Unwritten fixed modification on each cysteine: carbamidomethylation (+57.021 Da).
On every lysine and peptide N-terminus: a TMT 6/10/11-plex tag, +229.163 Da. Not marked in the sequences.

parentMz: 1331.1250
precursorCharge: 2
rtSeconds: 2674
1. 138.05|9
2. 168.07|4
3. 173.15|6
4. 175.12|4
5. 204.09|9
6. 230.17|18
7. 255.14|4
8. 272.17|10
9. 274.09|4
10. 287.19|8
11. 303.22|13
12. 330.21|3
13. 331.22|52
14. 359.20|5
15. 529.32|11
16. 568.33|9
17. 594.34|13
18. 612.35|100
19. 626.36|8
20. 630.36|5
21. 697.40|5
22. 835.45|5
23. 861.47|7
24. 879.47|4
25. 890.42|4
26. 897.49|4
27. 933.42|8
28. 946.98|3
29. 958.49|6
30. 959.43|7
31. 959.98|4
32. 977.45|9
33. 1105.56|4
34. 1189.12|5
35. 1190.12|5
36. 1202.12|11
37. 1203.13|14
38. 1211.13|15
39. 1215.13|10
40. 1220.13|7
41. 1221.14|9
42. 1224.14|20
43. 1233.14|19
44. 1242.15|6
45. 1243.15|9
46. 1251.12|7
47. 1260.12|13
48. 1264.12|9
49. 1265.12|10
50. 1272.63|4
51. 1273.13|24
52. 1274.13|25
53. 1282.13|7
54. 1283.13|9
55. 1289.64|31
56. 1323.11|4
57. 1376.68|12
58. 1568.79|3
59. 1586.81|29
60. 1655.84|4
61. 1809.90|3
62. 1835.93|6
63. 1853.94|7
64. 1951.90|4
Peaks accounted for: 175.12 = y1 +R; 272.17 = y2 +P; 359.20 = y3 +S; 626.36 = y6 +GPL; 697.40 = y7 +A; 958.49 = y10 +SSS; 1105.56 = y11 +F; 1289.64 = y13 +PS; 1376.68 = y14 +S; 1586.81 = y16 +PL; 1951.90 = y19 +PTS[Phospho]; 331.22 = b1 +T; 529.32 = b3 +PT; 255.14 = y2-NH3; 1272.63 = y13-NH3; 1568.79 = y16-H2O; 1655.84 = y17-H3PO4; 1853.94 = y19-H3PO4; 612.35 = b4-H3PO4; 890.42 = b6-H2O; 977.45 = b7-H3PO4; 303.22 = a1; 1282.13 = prec-H3PO4²⁺; 230.17 = tag ion
Interpretation: TPTT[Phospho]PTS[Phospho]PLSPSFSSSAGPLSPR
Confidence in the match: medium
Also possible: TPTT[Phospho]PT[Phospho]SPLSPSFSSSAGPLSPR (very low); TPTTPT[Phospho]S[Phospho]PLSPSFSSSAGPLSPR (very low)
The fragments leave the site open.
Precursor neutral mass: 2660.235 Da

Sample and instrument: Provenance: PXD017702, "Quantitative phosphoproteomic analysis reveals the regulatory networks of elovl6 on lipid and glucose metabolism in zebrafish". Sampled organism(s): Danio rerio. The sample: material: liver; extract: IMAC phosphopeptide enrichment; tmt mix: wild type and elovl6 knockout livers. Peptides were produced with trypsin as the protease. Instrument: Q Exactive Plus; fragmentation: HCD.